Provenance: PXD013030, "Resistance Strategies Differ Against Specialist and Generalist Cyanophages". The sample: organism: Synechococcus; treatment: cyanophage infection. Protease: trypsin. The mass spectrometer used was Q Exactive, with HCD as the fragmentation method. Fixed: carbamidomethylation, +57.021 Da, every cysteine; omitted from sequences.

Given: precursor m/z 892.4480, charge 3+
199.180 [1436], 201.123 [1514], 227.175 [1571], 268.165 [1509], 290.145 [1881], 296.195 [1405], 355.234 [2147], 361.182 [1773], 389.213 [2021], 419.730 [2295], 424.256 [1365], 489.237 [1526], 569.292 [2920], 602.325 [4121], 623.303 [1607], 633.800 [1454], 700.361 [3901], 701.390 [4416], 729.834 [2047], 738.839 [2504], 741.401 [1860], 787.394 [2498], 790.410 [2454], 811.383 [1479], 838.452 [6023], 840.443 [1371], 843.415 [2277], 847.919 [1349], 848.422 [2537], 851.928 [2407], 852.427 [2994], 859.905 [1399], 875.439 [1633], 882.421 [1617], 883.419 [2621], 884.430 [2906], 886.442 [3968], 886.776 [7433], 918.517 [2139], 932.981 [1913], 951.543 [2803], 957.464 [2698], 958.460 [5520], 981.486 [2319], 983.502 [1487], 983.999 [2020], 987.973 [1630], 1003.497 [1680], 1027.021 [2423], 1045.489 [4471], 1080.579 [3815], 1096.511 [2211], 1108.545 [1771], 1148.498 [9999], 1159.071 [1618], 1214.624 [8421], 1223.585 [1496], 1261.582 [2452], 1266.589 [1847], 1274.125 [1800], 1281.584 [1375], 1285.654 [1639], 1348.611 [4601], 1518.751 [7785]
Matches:
* KTETYSTAVDGQTNVEIHVLQGER [99%]
Modifications: none | Formula: C113H183N33O42 | Theoretical neutral mass: 2674.3198 Da | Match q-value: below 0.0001 | Precursor neutral mass: 2674.322 Da
Fragment assignments:
199.180 [1436] = ?, 201.123 [1514] = ?, 227.175 [1571] = ?, 268.165 [1509] = ?, 290.145 [1881] = ?, 296.195 [1405] = ?, 355.234 [2147] = ?, 361.182 [1773] = y3, 389.213 [2021] = ?, 419.730 [2295] = y7^2, 424.256 [1365] = ?, 489.237 [1526] = y4, 569.292 [2920] = ?, 602.325 [4121] = y5, 623.303 [1607] = b5, 633.800 [1454] = ?, 700.361 [3901] = ?, 701.390 [4416] = y6, 729.834 [2047] = ?, 738.839 [2504] = ?, 741.401 [1860] = ?, 787.394 [2498] = ?, 790.410 [2454] = y14^2, 811.383 [1479] = b7, 838.452 [6023] = y7, 840.443 [1371] = ?, 843.415 [2277] = ?, 847.919 [1349] = y15^2, 848.422 [2537] = y15^2 iso1, 851.928 [2407] = ?, 852.427 [2994] = ?, 859.905 [1399] = ?, 875.439 [1633] = ?, 882.421 [1617] = b8, 883.419 [2621] = ?, 884.430 [2906] = ?, 886.442 [3968] = p-H2O^3, 886.776 [7433] = p-NH3^3, 918.517 [2139] = ?, 932.981 [1913] = y17^2, 951.543 [2803] = y8, 957.464 [2698] = ?, 958.460 [5520] = ?, 981.486 [2319] = b9, 983.502 [1487] = y18^2, 983.999 [2020] = y18^2 iso1, 987.973 [1630] = b18^2, 1003.497 [1680] = ?, 1027.021 [2423] = y19^2, 1045.489 [4471] = ?, 1080.579 [3815] = y9, 1096.511 [2211] = b10, 1108.545 [1771] = y20^2, 1148.498 [9999] = ?, 1159.071 [1618] = y21^2, 1214.624 [8421] = ?, 1223.585 [1496] = y22^2, 1261.582 [2452] = ?, 1266.589 [1847] = ?, 1274.125 [1800] = y23^2, 1281.584 [1375] = b12, 1285.654 [1639] = ?, 1348.611 [4601] = ?, 1518.751 [7785] = ?